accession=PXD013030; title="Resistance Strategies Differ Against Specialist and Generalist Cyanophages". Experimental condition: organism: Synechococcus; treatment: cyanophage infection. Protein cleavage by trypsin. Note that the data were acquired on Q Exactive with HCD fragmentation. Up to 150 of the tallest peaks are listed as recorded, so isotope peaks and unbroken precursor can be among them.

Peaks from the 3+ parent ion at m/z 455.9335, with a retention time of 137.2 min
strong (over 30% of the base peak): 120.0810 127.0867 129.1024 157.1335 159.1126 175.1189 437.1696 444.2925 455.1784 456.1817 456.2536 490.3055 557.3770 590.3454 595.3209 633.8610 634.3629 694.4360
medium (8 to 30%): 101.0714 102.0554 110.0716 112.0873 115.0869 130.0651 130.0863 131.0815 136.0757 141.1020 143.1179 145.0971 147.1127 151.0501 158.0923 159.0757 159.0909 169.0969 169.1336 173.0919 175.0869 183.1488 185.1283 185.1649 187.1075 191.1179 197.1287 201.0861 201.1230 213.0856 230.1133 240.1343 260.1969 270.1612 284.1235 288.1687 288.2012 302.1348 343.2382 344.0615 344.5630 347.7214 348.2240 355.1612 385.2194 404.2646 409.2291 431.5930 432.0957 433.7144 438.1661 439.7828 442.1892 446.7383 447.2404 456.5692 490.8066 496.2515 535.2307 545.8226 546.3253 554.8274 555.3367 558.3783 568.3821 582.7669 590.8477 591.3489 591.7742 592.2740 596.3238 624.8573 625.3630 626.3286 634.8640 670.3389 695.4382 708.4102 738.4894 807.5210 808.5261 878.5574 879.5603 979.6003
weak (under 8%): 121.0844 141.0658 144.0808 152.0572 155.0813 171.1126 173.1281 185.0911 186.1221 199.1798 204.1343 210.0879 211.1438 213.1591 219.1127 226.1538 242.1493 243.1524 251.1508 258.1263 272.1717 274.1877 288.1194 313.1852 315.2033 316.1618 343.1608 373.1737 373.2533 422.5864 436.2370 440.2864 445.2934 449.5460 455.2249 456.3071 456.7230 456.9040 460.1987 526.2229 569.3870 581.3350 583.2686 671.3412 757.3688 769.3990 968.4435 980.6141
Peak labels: imm(E) at 102.0554, imm(H) at 110.0716, imm(R-NH3) at 112.0873, y(1)-NH3 at 158.0923, a(2) at 159.1126, b(2)-H2O at 169.0969, y(1) at 175.1189, b(2) at 187.1075, b(3)-H2O at 240.1343, y(2) at 274.1877, AET-H2O internal at 284.1235, SAE internal at 288.1194, AET internal at 302.1348, y(6)²⁺ at 347.7214, y(6)²⁺+i at 348.2240, AETA internal at 373.1737, y(3) at 373.2533, y(7)²⁺ at 404.2646, y(8)²⁺ at 439.7828, y(8)²⁺+i at 440.2864, y(4) at 444.2925, y(4)+i at 445.2934, y(9)²⁺ at 490.3055, y(9)²⁺+i at 490.8066, y(10)-H2O²⁺ at 545.8226, y(10)-H2O²⁺+i at 546.3253, y(10)²⁺ at 554.8274, y(5) at 557.3770, y(5)+i at 558.3783, y(11)-H2O²⁺ at 581.3350, y(11)²⁺ at 590.3454, y(11)²⁺+i at 590.8477, y(11)²⁺+2i at 591.3489, y(12)-H2O²⁺ at 624.8573, y(12)-H2O²⁺+i at 625.3630, y(12)²⁺ at 633.8610, y(12)²⁺+i at 634.3629, y(12)²⁺+2i at 634.8640, y(6) at 694.4360, y(6)+i at 695.4382, y(7) at 807.5210, y(7)+i at 808.5261, y(8) at 878.5574, y(8)+i at 879.5603, y(9) at 979.6003
Hits: {"VSAETALHLAVVR": "near certain"}
PTMs: none | Elemental formula: C60H104N18O18 | Mass error: +0.8 ppm | Bonds covered: 12 of 12 | Measured neutral mass: 1364.779 Da